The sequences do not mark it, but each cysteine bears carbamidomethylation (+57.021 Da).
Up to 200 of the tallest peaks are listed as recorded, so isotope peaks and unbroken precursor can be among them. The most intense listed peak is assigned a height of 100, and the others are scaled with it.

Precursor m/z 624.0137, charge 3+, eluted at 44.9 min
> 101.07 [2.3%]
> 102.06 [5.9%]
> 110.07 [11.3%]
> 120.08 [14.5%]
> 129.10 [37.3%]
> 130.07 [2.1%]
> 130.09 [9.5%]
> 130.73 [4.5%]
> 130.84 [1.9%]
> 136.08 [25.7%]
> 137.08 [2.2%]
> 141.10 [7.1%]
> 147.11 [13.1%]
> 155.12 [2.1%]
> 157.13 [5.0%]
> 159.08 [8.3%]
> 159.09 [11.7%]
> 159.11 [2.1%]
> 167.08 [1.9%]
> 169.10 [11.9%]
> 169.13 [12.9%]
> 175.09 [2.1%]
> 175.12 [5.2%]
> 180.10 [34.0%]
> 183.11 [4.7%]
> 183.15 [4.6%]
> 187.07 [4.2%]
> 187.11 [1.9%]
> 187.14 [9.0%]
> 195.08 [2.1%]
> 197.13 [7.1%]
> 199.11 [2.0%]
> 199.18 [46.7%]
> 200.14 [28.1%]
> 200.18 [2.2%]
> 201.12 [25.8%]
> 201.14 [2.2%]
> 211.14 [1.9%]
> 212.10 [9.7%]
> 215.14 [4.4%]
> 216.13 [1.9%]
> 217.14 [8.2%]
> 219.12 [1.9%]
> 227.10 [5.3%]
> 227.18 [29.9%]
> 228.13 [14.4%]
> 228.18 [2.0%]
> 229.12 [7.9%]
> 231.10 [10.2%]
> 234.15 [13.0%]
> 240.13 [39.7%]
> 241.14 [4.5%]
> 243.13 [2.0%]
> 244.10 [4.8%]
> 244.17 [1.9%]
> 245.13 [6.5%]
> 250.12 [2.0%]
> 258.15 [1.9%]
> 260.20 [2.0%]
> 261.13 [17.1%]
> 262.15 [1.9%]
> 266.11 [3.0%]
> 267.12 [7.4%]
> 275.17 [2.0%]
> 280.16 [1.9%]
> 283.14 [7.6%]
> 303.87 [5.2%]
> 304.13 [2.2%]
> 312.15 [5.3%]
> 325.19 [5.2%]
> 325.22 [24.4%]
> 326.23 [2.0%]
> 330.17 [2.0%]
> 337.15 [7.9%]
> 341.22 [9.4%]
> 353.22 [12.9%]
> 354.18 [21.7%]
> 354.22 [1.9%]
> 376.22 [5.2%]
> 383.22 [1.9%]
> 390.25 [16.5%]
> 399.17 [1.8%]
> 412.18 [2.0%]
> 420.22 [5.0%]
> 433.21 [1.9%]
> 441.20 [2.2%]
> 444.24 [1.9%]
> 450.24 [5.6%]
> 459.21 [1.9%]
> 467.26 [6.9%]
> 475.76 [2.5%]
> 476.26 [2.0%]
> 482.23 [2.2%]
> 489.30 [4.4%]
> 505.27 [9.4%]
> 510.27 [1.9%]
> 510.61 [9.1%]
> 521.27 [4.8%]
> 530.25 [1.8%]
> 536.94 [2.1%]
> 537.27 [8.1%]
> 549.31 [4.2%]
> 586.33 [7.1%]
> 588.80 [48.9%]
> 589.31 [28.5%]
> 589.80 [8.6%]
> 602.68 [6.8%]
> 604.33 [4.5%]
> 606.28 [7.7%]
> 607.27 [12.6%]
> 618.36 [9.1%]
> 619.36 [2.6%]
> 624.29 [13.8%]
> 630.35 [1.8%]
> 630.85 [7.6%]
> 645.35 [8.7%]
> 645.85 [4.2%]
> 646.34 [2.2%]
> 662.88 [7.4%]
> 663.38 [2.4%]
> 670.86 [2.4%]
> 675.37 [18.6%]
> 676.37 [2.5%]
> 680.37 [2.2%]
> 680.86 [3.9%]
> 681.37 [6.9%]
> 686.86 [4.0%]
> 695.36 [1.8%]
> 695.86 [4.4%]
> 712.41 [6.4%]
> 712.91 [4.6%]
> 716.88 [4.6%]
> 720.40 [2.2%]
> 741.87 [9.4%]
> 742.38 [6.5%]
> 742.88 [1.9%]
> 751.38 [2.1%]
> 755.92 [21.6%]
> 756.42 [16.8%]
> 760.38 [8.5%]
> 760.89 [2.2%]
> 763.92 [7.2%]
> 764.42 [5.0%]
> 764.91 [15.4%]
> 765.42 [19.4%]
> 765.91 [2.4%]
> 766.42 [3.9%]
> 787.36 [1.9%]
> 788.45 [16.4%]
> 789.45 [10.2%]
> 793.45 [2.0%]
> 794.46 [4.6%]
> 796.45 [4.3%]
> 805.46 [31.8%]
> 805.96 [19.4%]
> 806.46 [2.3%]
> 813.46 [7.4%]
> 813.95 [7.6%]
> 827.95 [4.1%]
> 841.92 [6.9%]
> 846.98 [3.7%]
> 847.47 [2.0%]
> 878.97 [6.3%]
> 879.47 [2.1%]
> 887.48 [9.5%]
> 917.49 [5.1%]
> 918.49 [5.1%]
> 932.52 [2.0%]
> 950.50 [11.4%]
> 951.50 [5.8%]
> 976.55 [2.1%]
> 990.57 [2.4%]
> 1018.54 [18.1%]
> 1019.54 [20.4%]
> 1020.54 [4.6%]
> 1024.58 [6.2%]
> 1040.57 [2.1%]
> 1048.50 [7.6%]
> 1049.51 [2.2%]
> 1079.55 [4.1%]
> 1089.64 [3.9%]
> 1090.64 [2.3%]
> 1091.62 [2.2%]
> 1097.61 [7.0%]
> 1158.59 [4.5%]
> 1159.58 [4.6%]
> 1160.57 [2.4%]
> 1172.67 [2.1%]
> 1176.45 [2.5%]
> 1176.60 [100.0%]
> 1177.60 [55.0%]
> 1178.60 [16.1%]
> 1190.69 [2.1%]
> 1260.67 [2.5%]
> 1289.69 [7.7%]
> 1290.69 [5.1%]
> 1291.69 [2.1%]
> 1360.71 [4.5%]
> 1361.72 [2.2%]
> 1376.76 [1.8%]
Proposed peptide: LM[Oxidation]VSVSGRPPPVITWSK
Confidence: very likely
PTMs: oxidation on M2
Formula: C85H140N22O23S
Calculated monoisotopic mass: 1869.0182 Da
Precursor error: +0.6 ppm
Matched intensity: 17%
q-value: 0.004
Protein's organism: Homo sapiens
Neutral mass: 1869.019 Da
Order not shown by the fragments: S6-R8, P9-I13
Fragment assignments: 147.11 -> y1 | 234.15 -> y2 | 420.22 -> y3 | 521.27 -> y4 | 1024.58 -> y9 | 662.88 -> y12(2+) | 712.41 -> y13(2+) | 755.92 -> y14(2+) | 805.46 -> y15(2+) | 878.97 -> y16(2+) | 261.13 -> b2 | 129.10 -> y1-H2O | 130.09 -> y1-NH3 | 216.13 -> y2-H2O | 813.46 -> y7-NH3 | 796.45 -> y15-H2O(2+) | 846.98 -> y16-CH4SO(2+) | 197.13 -> b2-CH4SO | 976.55 -> b10-CH4SO | 1172.67 -> b12-CH4SO | 602.68 -> precursor-CH4SO(3+) | 159.09 -> immonium W | 663.38 -> y12(2+) isotope | 712.91 -> y13(2+) isotope | 756.42 -> y14(2+) isotope | 805.96 -> y15(2+) isotope | 806.46 -> y15(2+) 2nd isotope | 879.47 -> y16(2+) isotope
Another precursor seems to contribute: ILNPAAIPEGQFIDSRK [z=3] - 227.18 -> b2 | 341.22 -> b3 | 390.25 -> y3 | 505.27 -> y4 | 618.36 -> y5 | 950.50 -> y8 | 1079.55 -> y9 | 1176.60 -> y10 | 1289.69 -> y11 | 1360.71 -> y12

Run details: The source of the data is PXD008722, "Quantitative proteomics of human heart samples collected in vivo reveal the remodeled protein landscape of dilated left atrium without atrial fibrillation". This one is from Homo sapiens. The sample: material: right atrium biopsy; clinical group: mitral valve regurgitation; fraction: 7. The digesting enzyme was trypsin. Fragmentation: HCD; instrument: Q Exactive.